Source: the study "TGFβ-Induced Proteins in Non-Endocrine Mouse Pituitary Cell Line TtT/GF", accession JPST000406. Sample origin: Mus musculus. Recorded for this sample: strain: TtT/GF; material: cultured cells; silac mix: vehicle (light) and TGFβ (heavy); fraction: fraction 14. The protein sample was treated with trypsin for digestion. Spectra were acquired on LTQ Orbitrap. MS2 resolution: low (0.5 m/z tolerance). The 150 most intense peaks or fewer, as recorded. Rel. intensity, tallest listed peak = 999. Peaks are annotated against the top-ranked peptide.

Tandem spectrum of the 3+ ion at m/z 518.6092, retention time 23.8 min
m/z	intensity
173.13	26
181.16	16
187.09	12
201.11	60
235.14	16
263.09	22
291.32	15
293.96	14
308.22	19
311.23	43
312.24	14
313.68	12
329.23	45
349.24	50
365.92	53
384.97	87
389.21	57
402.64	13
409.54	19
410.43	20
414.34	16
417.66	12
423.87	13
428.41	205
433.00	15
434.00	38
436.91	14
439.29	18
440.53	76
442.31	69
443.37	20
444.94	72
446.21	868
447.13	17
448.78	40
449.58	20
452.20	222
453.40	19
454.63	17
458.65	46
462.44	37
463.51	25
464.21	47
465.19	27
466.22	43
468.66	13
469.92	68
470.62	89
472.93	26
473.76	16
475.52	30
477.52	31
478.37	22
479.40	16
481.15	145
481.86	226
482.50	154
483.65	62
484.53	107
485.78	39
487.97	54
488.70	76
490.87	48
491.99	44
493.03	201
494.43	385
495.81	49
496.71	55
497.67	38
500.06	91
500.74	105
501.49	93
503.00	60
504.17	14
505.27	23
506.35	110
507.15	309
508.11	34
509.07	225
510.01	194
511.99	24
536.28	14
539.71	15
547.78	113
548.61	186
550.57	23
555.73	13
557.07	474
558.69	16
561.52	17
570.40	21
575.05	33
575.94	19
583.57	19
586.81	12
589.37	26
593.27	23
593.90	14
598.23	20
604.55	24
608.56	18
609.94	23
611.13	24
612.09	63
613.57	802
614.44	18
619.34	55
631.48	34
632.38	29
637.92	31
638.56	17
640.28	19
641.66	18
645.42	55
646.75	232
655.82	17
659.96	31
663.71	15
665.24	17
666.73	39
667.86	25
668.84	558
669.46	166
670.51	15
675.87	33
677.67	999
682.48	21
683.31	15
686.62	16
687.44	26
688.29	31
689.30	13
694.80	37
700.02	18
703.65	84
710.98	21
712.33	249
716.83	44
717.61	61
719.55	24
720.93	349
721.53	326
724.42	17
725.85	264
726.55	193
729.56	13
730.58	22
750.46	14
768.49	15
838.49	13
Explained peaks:
201.11 b2
329.23 b3
384.97 y6 2+ or b7-H2O 2+
389.21 y3
428.41 y7 2+
442.31 b4
443.37 b4 isotope
452.20 y11 3+
481.15 y12 3+
493.03 y8 2+
547.78 y9-H2O 2+
557.07 y9 2+
570.40 b5
613.57 y10 2+
631.48 y5
677.67 y11 2+
720.93 y12 2+
Top candidate: LSQLQESHLEAHR(+6.02) - very high, 99%
PTMs: a heavy SILAC label on R13
Error: +0.3 ppm
Intensity explained: 32%
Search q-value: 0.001
From protein: Epidermal growth factor receptor substrate 15-like 1 (Eps15l1, Q60902)
Residues: 545-557
Protein's organism: Mus musculus
Measured neutral mass: 1552.806 Da
Order taken from the database: S7-H8, L9-E10, A11-R13